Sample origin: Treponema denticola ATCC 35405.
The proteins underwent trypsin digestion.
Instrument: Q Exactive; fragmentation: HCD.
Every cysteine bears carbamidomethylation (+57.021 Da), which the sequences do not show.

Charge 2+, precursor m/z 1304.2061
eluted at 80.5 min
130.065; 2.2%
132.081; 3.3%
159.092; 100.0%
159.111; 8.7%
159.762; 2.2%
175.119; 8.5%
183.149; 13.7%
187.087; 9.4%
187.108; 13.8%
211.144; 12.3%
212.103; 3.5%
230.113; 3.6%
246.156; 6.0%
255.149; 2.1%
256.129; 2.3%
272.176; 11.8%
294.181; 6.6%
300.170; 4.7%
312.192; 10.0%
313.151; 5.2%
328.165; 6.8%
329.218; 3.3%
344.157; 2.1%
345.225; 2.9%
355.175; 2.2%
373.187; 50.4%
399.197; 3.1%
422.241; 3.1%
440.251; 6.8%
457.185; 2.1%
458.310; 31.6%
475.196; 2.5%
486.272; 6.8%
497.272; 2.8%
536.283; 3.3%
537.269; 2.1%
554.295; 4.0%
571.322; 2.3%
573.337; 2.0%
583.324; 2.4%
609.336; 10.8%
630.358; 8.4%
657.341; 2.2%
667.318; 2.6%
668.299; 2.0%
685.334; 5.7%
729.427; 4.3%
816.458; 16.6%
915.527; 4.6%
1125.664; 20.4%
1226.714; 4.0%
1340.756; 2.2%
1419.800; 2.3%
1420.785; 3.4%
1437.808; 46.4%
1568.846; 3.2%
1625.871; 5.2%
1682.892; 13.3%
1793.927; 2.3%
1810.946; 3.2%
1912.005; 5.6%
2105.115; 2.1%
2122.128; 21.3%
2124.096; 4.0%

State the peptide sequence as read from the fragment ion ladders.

Precursor m/z 1304.2061 at 2+ works out to 2606.398 Da neutral mass.

y ladder, read from the C-terminal end, beginning with water plus a proton (19.018):
y1 175.119: +156.101 = R
y2 246.156: +71.037 = A
y3 345.225: +99.069 = V
y4 458.310: +113.085 = L/I
y5 573.337: +115.027 = D
y6 630.358: +57.021 = G
y7 729.427: +99.069 = V
y8 816.458: +87.031 = S
y9 915.527: +99.069 = V
y11 1125.664: +210.137 = a mass that would fit L/I + P
y12 1226.714: +101.050 = T
y13 1340.756: +114.042 = N
y14 1437.808: +97.052 = P
y15 1568.846: +131.038 = M
y16 1625.871: +57.025 = G
y17 1682.892: +57.021 = G
y18 1810.946: +128.054 = Q
y19 1912.005: +101.059 = T
y21 2122.128: +210.123 = a mass that would fit L/I + P
Gap between the last y ion and the whole peptide (MH+): 485.28 = a gap that this step does not resolve

b ladder from the N-terminus, baseline proton = 1.007:
b2 187.108: +186.101 = a mass that would fit S + V
b3 373.187: +186.079 = W
b4 486.272: +113.085 = L/I
b5 583.324: +97.052 = P

b 583.324 plus y 1912.005 differs from the neutral mass plus two protons by 113.08 = L/I

Combined: <186.101>WLPLTQGGMPNT<210.137>VSVGDLVAR. These steps give only the mass of each gap. Read L as L or I.

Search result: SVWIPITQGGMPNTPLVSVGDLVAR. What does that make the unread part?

The gap of 186.101 is SV, calculated 186.100.
The gap of 210.137 is PL, calculated 210.137.
Whole peptide: calculated 2606.389 Da, measured 2606.398.

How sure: very high, 99%
Peak assignments: 175.119 = y1, 246.156 = y2, 345.225 = y3, 458.310 = y4, 573.337 = y5, 630.358 = y6, 729.427 = y7, 816.458 = y8, 915.527 = y9, 1125.664 = y11, 1226.714 = y12, 1340.756 = y13, 1437.808 = y14, 1568.846 = y15, 1625.871 = y16, 1682.892 = y17, 1810.946 = y18, 1912.005 = y19, 2122.128 = y21, 187.108 = b2, 373.187 = b3, 486.272 = b4, 583.324 = b5, 1419.800 = y14-H2O, 1420.785 = y14-NH3, 1793.927 = y18-NH3, 2105.115 = y21-NH3, 355.175 = b3-H2O, 159.111 = a2, 183.149 = IP-CO internal, 211.144 = IP internal, 212.103 = PN internal, 230.113 = TQ internal, 272.176 = WI-CO internal, 294.181 = PIT-H2O internal, 300.170 = WI internal, 312.192 = PIT internal, 313.151 = PNT internal, 344.157 = TQGG internal, 440.251 = PITQ internal, 497.272 = PITQG internal, 554.295 = PITQGG internal, 159.092 = immonium W